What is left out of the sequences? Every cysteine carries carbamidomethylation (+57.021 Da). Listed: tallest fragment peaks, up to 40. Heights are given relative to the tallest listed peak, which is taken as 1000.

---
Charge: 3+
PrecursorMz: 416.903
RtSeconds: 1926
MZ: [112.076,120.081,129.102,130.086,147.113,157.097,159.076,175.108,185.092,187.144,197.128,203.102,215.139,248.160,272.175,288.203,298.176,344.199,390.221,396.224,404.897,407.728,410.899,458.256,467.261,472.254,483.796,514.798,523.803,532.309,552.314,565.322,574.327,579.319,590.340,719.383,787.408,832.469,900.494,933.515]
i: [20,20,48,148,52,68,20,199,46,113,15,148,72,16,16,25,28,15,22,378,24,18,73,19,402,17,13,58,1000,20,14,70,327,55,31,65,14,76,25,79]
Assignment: TTLTIERWTK [99%]
Modified residues: none
Formula: C56H93N15O17
Monoisotopic mass: 1247.6874 Da
Intensity explained: 80%
Backbone bonds with an ion: 8 of 9
Observed mass: 1247.687 Da
Residues the ladder does not order: R7-W8
Fragment assignments: 129.102 [y1-H2O+] | 130.086 [y1-NH3+] | 147.113 [y1+] | 175.108 [a2+] | 185.092 [b2-H2O+] | 187.144 [int. TL-CO] | 197.128 [int. TL-H2O] | 203.102 [b2+] | 215.139 [int. TL] | 248.160 [y2+] | 298.176 [b3-H2O+] | 407.728 [y6-H2O++] | 410.899 [parent-H2O+++] | 458.256 [y7-H2O++] | 467.261 [y7++] | 514.798 [y8-H2O++] | 523.803 [y8++] | 565.322 [y9-H2O++] | 574.327 [y9++] | 590.340 [y4+] | 719.383 [y5+] | 832.469 [y6+] | 933.515 [y7+]

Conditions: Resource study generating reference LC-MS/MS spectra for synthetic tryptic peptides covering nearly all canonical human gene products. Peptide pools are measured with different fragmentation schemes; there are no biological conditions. Conditions of this sample: run type: standard. Ions fragmented via HCD. Sample: chemically synthesised peptides.